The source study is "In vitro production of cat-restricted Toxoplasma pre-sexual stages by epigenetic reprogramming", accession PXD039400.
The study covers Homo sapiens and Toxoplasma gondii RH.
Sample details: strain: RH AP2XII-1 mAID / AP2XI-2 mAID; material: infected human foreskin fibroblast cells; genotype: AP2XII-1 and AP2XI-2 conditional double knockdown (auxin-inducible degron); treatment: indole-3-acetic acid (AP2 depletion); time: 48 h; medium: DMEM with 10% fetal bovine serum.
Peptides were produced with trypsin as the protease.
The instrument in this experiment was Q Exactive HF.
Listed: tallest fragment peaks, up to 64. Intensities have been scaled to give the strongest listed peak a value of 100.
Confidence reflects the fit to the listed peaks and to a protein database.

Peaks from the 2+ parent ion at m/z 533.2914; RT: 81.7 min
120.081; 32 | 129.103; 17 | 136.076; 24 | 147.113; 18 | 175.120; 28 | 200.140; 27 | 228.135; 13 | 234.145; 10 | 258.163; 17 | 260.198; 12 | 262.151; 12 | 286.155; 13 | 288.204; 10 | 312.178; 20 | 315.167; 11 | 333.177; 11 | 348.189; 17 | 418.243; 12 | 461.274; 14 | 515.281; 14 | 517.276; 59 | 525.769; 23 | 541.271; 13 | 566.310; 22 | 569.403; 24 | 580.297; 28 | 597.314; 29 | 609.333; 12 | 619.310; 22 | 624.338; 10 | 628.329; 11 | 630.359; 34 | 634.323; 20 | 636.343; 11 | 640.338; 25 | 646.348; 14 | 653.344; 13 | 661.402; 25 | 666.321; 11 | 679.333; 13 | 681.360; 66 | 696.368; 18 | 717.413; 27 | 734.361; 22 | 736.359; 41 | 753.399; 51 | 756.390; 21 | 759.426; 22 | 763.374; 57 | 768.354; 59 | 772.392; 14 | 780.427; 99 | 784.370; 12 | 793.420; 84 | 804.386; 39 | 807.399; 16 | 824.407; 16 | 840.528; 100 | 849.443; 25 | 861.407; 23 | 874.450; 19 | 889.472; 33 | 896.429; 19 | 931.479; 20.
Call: VWVGYLNSK [very strong]
Modifications: none; Chemical formula: C51H76N12O13; Theoretical neutral mass: 1064.5655 Da; Share of listed intensity explained: 18%; Source protein: XPA binding protein 2 family protein (BN1205_106640, B6KR44); Taxon: Toxoplasma gondii; Measured neutral mass: 1064.568 Da; Order taken from the database: V1-W2
Peak assignments:
y7: 780.427
y6: 681.360
immonium Y: 136.076
y1: 147.113
a2: 258.163
y1-18: 129.103
y3: 348.189
y4: 461.274
b2: 286.155
y5: 624.338
y2: 234.145